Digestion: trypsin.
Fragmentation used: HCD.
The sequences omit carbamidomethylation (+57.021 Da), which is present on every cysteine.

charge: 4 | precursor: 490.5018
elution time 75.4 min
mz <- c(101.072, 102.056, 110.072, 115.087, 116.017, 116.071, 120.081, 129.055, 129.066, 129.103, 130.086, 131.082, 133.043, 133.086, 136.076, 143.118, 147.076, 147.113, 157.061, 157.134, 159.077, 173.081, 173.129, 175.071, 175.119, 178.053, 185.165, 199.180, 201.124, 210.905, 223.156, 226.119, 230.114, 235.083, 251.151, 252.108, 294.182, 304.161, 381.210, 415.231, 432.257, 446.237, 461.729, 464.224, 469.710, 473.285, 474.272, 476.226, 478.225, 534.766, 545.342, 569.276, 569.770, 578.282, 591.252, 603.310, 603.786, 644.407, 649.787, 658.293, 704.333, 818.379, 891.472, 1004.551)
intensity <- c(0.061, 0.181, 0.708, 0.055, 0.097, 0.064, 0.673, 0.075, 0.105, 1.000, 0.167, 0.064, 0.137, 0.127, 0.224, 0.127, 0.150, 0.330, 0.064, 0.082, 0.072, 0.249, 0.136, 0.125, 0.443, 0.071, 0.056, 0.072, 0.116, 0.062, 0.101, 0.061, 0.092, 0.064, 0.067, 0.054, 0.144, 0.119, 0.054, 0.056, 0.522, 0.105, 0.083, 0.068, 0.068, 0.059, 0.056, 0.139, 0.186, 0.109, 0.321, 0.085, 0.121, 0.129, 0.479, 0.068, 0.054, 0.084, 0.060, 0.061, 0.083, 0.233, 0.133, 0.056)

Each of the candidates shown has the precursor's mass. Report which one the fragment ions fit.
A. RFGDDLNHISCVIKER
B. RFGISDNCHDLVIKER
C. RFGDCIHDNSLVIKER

Candidate A, RFGDDLNHISCVIKER. Count of matched b and y ions: 17 for A, 6 for B and 7 for C.

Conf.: near certain, 99%
Marked peaks:
110.072,imm. H
120.081,imm. F
432.257,y3
591.252,b5
175.119,y1
545.342,y4
818.379,b7
478.225,b8++
102.056,imm. E
476.226,b4
133.043,imm. C(cam)
173.129,IS-CO internal
891.472,y7
578.282,b10++
569.770,b10-NH3++
304.161,y2
201.124,IS internal
534.766,b9++
446.237,y7++
223.156,HI-CO internal
569.276,b10-H2O++
644.407,y5
704.333,b6
469.710,b8-NH3++
251.151,HI internal
658.293,b11++
649.787,b11-NH3++
415.231,y3-NH3
1004.551,y8
381.210,y9+++
252.108,NH internal